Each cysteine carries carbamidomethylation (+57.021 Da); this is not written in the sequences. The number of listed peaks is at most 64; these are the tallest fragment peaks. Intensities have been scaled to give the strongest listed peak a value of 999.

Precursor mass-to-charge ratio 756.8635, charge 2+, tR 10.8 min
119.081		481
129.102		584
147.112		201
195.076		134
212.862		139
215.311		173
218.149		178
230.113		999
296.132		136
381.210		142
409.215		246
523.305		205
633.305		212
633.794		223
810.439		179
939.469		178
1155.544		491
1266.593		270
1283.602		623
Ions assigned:
- 147.112: y1
- 218.149: y2
- 381.210: y3
- 810.439: y7
- 939.469: y8
- 1155.544: y10
- 1283.602: y11
- 230.113: b2
- 129.102: y1-H2O
- 1266.593: y11-NH3
- 633.305: y11-H2O^2
- 633.794: y11-NH3^2
Top hit: TQQSEEAKTEYAK
Conf.: near certain
Competing matches: none
Error: +1.4 ppm
Cleavages seen: 7 of 12
Order not fixed by the main ion series: T1-Q2, S4-E5, A7-E10

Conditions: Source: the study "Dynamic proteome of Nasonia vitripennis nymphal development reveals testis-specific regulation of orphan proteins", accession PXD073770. Taxonomy: Nasonia vitripennis. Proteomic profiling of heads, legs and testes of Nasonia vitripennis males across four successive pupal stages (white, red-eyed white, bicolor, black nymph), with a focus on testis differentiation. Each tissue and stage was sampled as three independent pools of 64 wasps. The peptides come from proteins digested with trypsin. MS used: Q Exactive HF.